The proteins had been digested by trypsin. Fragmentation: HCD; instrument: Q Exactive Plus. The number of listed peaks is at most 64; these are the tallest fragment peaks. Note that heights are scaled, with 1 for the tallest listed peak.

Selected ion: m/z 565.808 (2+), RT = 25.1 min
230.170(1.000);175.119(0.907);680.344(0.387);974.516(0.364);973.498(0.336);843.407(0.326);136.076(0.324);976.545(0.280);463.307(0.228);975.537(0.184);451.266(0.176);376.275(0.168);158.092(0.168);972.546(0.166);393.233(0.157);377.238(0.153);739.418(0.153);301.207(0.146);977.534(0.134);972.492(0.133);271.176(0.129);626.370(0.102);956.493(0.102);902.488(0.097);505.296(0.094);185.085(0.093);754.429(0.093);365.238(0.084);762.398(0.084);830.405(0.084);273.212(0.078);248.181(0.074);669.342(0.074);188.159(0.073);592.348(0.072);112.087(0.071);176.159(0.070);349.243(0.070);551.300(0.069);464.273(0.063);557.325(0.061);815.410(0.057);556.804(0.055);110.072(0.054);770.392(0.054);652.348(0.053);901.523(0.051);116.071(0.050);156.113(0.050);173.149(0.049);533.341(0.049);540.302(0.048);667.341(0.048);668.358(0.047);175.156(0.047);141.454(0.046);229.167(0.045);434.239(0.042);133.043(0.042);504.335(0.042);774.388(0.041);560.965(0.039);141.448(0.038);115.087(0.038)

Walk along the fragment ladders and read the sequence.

With a charge of 2+, the precursor at m/z 565.808 amounts to 1129.601 Da as a neutral molecule.

Here is the y series, read from the C-terminus and starting from water plus a proton (19.018):
y1 175.119: +156.101 = R
y3 451.266: +276.147 = perhaps L/I + Y (order unknown)
y5 667.341: +216.075 = perhaps D + T, or E + S (order unknown)
y6 830.405: +163.064 = Y
Whole peptide (MH+) minus the last y ion: 300.20 = A with the terminal +229.16

b series, N-terminal residue first, counted from a proton (1.007):
b1 301.207: +300.200 = A with the terminal +229.16
b2 464.273: +163.066 = Y
b3 551.300: +87.027 = S
b4 680.344: +129.044 = E
b5 843.407: +163.063 = Y
b6 956.493: +113.086 = L/I
From the last b ion up to MH+ less water: 156.11 = R

Record: peptide [TMT6plex]-AYSEYLR, matched; mass 1129.597 Da, calculated. These steps cannot tell L from I.

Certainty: 99%
Peak labels:
imm(R-NH3) 112.087
imm(Y) 136.076
y1-NH3 158.092
y1 175.119
tag ion 230.170
y2-NH3 271.176
a1 273.212
b1 301.207
y3-NH3 434.239
y3 451.266
b2 464.273
b3 551.300
precursor-H2O(2+) 556.804
a4 652.348
y5 667.341
b4 680.344
a5 815.410
y6 830.405
b5 843.407
b6 956.493